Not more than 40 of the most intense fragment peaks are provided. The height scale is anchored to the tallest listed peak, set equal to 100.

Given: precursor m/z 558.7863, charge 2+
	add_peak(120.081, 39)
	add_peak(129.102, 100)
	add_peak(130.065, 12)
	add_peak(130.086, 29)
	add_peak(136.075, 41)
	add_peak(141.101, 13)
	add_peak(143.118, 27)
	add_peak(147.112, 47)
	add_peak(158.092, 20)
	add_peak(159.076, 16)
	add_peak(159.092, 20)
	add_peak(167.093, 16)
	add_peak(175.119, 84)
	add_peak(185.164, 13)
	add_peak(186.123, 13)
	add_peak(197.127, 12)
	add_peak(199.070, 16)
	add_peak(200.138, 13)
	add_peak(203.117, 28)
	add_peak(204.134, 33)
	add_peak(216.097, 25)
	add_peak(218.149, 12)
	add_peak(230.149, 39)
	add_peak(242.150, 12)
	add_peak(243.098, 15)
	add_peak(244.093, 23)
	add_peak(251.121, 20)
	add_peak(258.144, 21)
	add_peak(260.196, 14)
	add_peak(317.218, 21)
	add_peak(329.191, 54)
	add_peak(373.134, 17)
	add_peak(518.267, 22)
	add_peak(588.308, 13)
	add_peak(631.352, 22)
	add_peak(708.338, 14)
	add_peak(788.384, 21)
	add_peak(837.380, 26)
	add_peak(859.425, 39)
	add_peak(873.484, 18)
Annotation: y1-NH3 158.092, y1 175.119, a2 216.097, b2 244.093, y5-NH3(2+) 251.121, int ISG 258.144, b3 373.134, y5 518.267, y6 631.352, y8 873.484
Matches:
1. [Carbamidomethyl]-GEEIISGAQR: uncertain, 50%
2. GE[Carbamidomethyl]EIISGAQR: outside chance, 20%
Localization is not certain.

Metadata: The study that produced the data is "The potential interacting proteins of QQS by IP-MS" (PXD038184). Biological source: Arabidopsis thaliana. The study looks for proteins that interact with QQS during Arabidopsis pollen development. Anther proteins from wild type and from plants overexpressing tagged QQS (35S:QQS-Flag or 35S:QQS-GFP) at flower stages 12-15 were immunoprecipitated with anti-Flag or GFP-Trap beads and analysed by mass spectrometry. Experimental condition: material: anthers; time: flower stage 12-15; extract: immunoprecipitate. The proteins were cleaved with trypsin. Data were collected with HCD fragmentation on LTQ.